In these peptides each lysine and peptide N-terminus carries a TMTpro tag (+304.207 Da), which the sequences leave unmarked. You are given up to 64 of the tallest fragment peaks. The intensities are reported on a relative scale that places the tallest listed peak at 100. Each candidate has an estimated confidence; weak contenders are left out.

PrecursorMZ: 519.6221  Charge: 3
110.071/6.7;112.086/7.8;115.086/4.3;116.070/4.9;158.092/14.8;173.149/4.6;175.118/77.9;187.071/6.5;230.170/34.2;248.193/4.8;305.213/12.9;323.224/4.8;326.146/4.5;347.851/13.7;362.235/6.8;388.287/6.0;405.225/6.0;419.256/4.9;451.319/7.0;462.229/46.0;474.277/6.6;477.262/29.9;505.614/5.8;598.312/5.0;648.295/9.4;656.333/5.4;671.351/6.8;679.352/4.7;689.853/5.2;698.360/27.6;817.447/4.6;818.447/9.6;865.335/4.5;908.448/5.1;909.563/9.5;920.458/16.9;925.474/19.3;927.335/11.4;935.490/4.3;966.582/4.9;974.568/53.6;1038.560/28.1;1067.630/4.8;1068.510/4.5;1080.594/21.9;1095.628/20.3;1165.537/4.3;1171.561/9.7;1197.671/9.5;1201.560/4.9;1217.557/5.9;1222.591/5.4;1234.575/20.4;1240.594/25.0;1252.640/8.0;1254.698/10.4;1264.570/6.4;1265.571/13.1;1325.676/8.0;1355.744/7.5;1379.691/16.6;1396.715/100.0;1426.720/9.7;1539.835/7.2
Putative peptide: GDKGETGER (confidence 99%)
Modified residues: only the fixed ones
Chemical formula: C52[13C]14H111N15[15N]4O23
Error: -0.4 ppm
Explained intensity: 31%
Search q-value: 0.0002
Species: Mus musculus
Order not fixed by the main ion series: T6-E8
Matched peaks:
110.071/6.7 (?);112.086/7.8 (immonium R-NH3);115.086/4.3 (?);116.070/4.9 (?);158.092/14.8 (y1-NH3);173.149/4.6 (?);175.118/77.9 (y1);187.071/6.5 (?);230.170/34.2 (?);248.193/4.8 (?);305.213/12.9 (intact tag);323.224/4.8 (?);326.146/4.5 (?);347.851/13.7 (?);362.235/6.8 (b1);388.287/6.0 (?);405.225/6.0 (?);419.256/4.9 (?);451.319/7.0 (?);462.229/46.0 (y4);474.277/6.6 (?);477.262/29.9 (b2);505.614/5.8 (?);598.312/5.0 (y8++);648.295/9.4 (y6);656.333/5.4 (?);671.351/6.8 (?);679.352/4.7 (?);689.853/5.2 (?);698.360/27.6 (?);817.447/4.6 (?);818.447/9.6 (?);865.335/4.5 (?);908.448/5.1 (?);909.563/9.5 (b3);920.458/16.9 (?);925.474/19.3 (?);927.335/11.4 (?);935.490/4.3 (?);966.582/4.9 (b4);974.568/53.6 (?);1038.560/28.1 (?);1067.630/4.8 (a5);1068.510/4.5 (?);1080.594/21.9 (y7);1095.628/20.3 (b5);1165.537/4.3 (?);1171.561/9.7 (?);1197.671/9.5 (?);1201.560/4.9 (?);1217.557/5.9 (?);1222.591/5.4 (?);1234.575/20.4 (?);1240.594/25.0 (?);1252.640/8.0 (?);1254.698/10.4 (?);1264.570/6.4 (?);1265.571/13.1 (?);1325.676/8.0 (?);1355.744/7.5 (?);1379.691/16.6 (?);1396.715/100.0 (?);1426.720/9.7 (?);1539.835/7.2 (?)

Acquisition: The material is from Mus musculus. The sample: strain: C57BL/6J; genotype: wild type; mixed in run: ages 6, 15, 24 and 30 months. Enzymatic digestion was performed using trypsin. Measured on Orbitrap Fusion Lumos.